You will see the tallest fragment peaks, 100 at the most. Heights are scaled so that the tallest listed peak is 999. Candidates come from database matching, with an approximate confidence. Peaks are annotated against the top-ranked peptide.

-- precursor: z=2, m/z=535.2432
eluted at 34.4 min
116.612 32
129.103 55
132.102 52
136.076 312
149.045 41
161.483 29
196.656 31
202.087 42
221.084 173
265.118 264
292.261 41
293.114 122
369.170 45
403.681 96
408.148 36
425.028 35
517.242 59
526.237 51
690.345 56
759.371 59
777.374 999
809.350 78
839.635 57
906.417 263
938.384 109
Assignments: [(132.102, "y1"), (690.345, "y6"), (777.374, "y7"), (906.417, "y8"), (293.114, "b2"), (809.350, "b7"), (938.384, "b8"), (759.371, "y7-H2O"), (265.118, "a2"), (526.237, "precursor-H2O²⁺"), (136.076, "immonium Y")]
ID: YESSRADEL, almost certain
Mods: none; Monoisotopic mass: 1068.4724 Da; Precursor error: -0.5 ppm; Share of listed intensity explained: 75%; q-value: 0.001; Protein's organism: Homo sapiens

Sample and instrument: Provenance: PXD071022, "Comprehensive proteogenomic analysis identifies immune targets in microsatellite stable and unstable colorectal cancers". The sample was sourced from Homo sapiens. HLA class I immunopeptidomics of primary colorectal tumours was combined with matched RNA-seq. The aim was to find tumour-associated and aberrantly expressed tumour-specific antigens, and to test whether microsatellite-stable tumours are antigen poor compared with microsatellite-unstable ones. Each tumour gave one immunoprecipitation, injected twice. Sample details: material: primary tumor tissue (colon); clinical group: colorectal adenocarcinoma; extract: HLA class I peptides (W6/32 immunoprecipitation). Digestion protocol: none (no protease). Data were collected on Orbitrap Ascend.